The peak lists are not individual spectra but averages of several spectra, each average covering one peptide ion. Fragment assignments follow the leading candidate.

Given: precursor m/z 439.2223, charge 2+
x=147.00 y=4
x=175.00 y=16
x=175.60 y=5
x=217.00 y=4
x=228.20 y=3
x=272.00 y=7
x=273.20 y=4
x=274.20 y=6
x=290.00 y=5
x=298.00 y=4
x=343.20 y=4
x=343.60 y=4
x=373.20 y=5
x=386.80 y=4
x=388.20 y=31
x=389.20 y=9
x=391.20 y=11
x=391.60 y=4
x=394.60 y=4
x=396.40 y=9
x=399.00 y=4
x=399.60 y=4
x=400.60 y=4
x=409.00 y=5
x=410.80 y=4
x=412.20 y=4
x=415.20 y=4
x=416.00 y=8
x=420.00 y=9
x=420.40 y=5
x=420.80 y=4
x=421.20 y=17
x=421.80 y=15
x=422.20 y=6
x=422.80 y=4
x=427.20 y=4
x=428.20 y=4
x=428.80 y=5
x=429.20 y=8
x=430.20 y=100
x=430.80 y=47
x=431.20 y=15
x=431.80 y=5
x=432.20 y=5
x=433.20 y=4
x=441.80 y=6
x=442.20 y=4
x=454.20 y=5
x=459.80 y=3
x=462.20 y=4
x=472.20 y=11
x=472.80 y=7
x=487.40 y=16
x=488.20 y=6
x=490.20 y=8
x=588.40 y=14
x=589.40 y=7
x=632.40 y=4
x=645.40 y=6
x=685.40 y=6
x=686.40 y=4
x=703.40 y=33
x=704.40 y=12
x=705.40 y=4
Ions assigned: y(2) +VR (274.20), y(3) +N (388.20), y(4) +V (487.40), y(5) +T (588.40), y(6) +D (703.40), b(3) +SSD (290.00), b(4) +T (391.20), b(5) +V (490.20), b(4)-H2O (373.20), b(5)-H2O (472.20), b(2) or y(1) (175.00), prec-H2O²⁺ (430.20), y(3) isotope (389.20), y(4) isotope (488.20), y(5) isotope (589.40), y(6) isotope (704.40)
Match: SSDTVNVR
Est. probability: 99%
Modified residues: none; Theoretical neutral mass: 876.4301 Da; Intensity explained: 49%; Order not shown by the fragments: V7-R8

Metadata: The biological source of the sample is Danio rerio. Precursor fragmentation: CID. Expect fragment mass errors of up to 0.5 m/z.